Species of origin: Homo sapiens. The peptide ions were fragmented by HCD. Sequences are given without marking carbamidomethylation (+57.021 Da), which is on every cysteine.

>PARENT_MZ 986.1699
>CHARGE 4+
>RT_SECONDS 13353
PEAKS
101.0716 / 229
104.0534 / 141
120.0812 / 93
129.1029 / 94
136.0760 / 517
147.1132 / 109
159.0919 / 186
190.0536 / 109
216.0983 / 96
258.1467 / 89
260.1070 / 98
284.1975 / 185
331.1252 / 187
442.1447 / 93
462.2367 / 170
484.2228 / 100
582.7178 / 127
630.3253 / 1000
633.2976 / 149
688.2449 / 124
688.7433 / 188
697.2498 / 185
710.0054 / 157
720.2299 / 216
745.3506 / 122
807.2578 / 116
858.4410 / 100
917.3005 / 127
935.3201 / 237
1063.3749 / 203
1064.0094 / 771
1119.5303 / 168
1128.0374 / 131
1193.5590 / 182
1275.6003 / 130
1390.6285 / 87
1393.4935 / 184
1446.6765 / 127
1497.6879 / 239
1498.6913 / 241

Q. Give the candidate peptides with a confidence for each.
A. (ac)-M(ox)DHYDSQQTNDYMQPEEDWDRDLLLDPAWEK [0.99]

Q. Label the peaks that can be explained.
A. 147.1132 [y1], 462.2367 [y3], 630.3253 [y5], 745.3506 [y6], 858.4410 [y7], 1064.0094 [y17++], 1128.0374 [y18++], 1193.5590 [y19++], 190.0536 [b1], 442.1447 [b3], 720.2299 [b5], 807.2578 [b6], 935.3201 [b7], 1063.3749 [b8], 582.7178 [b9++], 1393.4935 [b11], 697.2498 [b11++], 129.1029 [y1-H2O], 258.1467 [y2-H2O], 1119.5303 [y18-NH3++], 917.3005 [b7-H2O], 688.2449 [b11-H2O++], 688.7433 [b11-NH3++], 216.0983 [int. SQ], 260.1070 [int. MQ], 331.1252 [int. DSQ], 484.2228 [int. PAWE], 101.0716 [imm. Q], 104.0534 [imm. M], 136.0760 [imm. Y], 159.0919 [imm. W]